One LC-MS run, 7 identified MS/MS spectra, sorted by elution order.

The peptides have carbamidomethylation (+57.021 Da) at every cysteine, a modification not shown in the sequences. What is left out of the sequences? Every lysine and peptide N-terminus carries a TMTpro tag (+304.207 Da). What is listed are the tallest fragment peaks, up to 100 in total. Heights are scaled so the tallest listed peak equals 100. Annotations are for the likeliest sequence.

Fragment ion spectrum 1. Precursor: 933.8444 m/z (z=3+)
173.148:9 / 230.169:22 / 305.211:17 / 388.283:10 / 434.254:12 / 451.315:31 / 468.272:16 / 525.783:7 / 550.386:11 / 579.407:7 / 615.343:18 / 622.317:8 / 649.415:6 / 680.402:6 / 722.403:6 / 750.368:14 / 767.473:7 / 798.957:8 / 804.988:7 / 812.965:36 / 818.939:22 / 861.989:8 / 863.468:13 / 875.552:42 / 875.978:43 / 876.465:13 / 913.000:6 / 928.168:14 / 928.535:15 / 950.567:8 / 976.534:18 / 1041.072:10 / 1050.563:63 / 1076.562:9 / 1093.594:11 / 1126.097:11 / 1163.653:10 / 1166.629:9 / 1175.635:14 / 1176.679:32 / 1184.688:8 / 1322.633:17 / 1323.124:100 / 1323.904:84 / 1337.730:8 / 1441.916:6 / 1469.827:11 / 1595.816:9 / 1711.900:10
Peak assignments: {"y1": 451.32, "y7": 1050.56, "y7 2+": 525.78, "y8": 1163.65, "y15 2+": 1166.63, "b1": 468.27, "b2": 615.34, "b8 2+": 818.94, "precursor-NH3 3+": 928.17, "cleaved tag": 305.21}
Rank 1: YFPEYAEKIPGESTQK
Confidence: highly likely, 90%

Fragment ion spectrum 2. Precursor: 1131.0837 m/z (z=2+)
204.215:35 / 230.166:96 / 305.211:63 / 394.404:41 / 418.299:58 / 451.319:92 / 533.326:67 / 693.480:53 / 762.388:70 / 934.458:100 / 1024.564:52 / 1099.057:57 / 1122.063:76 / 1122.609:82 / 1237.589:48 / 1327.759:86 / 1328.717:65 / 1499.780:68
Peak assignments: {"y1": 451.32, "y9": 1327.76, "y11": 1499.78, "b1": 418.30, "b2": 533.33, "b4": 762.39, "b6": 934.46, "b9": 1237.59}
Rank 1: IDNDGDGFVTTEELK
Confidence: highly likely, 90%

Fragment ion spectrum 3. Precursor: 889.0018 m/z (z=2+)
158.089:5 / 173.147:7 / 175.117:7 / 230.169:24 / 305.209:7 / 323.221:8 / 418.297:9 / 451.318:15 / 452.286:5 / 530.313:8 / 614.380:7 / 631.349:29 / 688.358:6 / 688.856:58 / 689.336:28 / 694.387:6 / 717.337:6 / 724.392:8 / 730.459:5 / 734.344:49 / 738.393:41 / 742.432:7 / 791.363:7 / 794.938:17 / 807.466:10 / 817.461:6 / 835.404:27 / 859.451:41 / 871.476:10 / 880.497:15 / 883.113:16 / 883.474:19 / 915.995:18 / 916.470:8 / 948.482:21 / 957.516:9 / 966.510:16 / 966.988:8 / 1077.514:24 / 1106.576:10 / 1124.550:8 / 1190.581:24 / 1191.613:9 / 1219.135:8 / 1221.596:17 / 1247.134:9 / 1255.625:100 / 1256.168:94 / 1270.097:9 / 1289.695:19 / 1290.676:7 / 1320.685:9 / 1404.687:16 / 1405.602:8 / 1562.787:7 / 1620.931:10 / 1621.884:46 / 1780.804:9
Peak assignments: {"y1": 451.32, "y2": 614.38, "y3": 742.43, "y4": 871.48, "b1": 452.29, "b3": 694.39, "b4": 807.47, "precursor-NH3 2+": 880.50}
Rank 1: FNQLVEQYK
Confidence: highly likely, 90%

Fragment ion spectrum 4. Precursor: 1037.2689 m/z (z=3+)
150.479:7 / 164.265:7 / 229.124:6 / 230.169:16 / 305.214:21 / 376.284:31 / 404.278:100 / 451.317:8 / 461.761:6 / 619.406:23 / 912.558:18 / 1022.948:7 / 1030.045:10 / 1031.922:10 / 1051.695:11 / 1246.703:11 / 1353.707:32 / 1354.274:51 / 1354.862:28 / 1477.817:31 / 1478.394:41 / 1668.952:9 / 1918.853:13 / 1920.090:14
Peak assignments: {"y1": 451.32, "y3": 619.41, "y4": 1051.70, "y10 2+": 912.56, "b1": 404.28, "b16 2+": 1030.05, "a1": 376.28, "cleaved tag": 305.21}
Rank 1: VPTANVSVVDLTCRLEKPAK
Confidence: highly likely, 90%

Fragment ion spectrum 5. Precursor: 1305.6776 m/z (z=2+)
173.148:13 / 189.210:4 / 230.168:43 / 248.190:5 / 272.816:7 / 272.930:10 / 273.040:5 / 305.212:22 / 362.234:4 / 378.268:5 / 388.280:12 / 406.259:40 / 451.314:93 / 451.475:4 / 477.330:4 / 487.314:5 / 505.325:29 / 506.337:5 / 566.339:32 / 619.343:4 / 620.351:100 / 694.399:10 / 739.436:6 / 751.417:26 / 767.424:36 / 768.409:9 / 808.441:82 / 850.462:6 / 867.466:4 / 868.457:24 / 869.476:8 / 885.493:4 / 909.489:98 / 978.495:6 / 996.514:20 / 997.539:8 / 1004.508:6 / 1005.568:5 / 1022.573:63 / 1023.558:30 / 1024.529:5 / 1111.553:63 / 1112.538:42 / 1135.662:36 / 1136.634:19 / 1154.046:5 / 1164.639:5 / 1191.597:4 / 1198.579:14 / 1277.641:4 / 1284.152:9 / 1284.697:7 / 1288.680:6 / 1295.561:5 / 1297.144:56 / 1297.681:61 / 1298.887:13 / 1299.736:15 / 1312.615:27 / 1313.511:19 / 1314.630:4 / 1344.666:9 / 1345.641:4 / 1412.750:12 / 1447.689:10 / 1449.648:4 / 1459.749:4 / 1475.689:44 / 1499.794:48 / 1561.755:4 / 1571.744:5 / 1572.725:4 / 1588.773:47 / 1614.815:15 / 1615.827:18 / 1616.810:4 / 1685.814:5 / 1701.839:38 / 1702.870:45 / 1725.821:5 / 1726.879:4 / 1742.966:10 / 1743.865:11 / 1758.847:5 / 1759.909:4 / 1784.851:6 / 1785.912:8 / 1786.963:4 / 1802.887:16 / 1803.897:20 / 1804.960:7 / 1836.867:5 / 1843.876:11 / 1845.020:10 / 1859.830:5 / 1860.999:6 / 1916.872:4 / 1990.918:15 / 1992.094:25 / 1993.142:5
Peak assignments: {"y1": 451.31, "y2": 566.34, "y3": 694.40, "y4": 751.42, "y5": 808.44, "y6": 909.49, "y7": 1022.57, "y8": 1135.66, "y10": 1412.75, "y11": 1499.79, "y12": 1614.82, "b1": 406.26, "b2": 505.33, "b3": 620.35, "b4": 767.42, "b5": 868.46, "b6": 996.51, "b7": 1111.55, "b8": 1198.58, "b9": 1312.62, "b10": 1475.69, "b11": 1588.77, "b12": 1701.84, "b13": 1802.89, "y7-NH3": 1005.57, "y13-NH3": 1725.82, "b2-H2O": 487.31, "b5-H2O": 850.46, "b6-H2O": 978.50, "b11-NH3": 1571.74, "b13-H2O": 1784.85, "b13-NH3": 1785.91, "a1": 378.27, "a2": 477.33, "a10": 1447.69, "precursor-NH3 2+": 1297.14, "cleaved tag": 305.21, "y12 M+1": 1615.83, "b13 M+1": 1803.90}
Rank 1: TVDFTQDSNYLLTGGQDK
Confidence: almost certain, 99%

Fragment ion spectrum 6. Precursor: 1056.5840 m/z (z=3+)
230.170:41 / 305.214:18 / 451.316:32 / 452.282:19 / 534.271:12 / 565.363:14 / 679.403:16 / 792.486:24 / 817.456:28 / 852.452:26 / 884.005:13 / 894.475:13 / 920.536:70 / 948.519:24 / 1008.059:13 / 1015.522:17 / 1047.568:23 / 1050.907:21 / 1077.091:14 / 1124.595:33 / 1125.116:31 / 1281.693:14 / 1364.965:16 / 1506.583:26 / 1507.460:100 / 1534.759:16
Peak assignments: {"y1": 451.32, "y6": 1015.52, "y8 2+": 817.46, "y14 2+": 1124.60, "b1": 452.28, "b2": 565.36, "b3": 679.40, "b4": 792.49, "b5": 920.54, "b13 2+": 1077.09, "precursor-NH3 3+": 1050.91, "cleaved tag": 305.21}
Rank 1: FINLQPSTLTDKWYGESQK
Confidence: highly likely, 90%

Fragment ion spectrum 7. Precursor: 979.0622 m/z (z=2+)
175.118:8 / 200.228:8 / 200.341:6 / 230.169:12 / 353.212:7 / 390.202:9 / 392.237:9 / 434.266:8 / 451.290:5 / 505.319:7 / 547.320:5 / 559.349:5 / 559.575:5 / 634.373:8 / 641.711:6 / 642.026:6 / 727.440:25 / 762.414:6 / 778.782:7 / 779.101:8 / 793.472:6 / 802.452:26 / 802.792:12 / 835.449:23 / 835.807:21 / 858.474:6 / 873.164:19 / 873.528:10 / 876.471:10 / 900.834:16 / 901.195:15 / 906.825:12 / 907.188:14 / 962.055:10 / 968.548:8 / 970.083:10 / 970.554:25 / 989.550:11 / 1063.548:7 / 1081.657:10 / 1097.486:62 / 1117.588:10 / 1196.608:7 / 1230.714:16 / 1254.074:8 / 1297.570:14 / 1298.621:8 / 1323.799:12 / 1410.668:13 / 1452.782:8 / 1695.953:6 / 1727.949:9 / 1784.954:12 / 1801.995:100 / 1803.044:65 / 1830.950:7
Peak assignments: {"y1": 175.12, "y5": 559.35, "y7": 727.44, "y10": 1081.66, "y12": 1323.80, "b1": 392.24, "b2": 505.32, "b3": 634.37, "b4": 762.41, "b5": 876.47, "b6": 989.55, "b8": 1230.71, "b5-H2O": 858.47, "b11-NH3": 1452.78, "precursor-H2O 2+": 970.08, "precursor-NH3 2+": 970.55}
Rank 1: SLEQNIQLPAALLSR
Confidence: highly likely, 90%

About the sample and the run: The study's record names Homo sapiens and Bos taurus. The study develops a post-labelling treatment to reverse over-labelling of serine, threonine and tyrosine residues by NHS-ester isobaric (TMT) reagents, aiming to improve identification and quantitation. A BSA/casein digest was treated with methanol, ammonium hydroxide, hydroxylamine or methylamine, and TMTpro-labelled Expi293 human cell peptides were quenched with Tris, hydroxylamine or methylamine, then pooled and phospho-enriched to test compatibility with phosphopeptides. enzyme=trypsin. MS instrument: Orbitrap Ascend | fragmentation: HCD.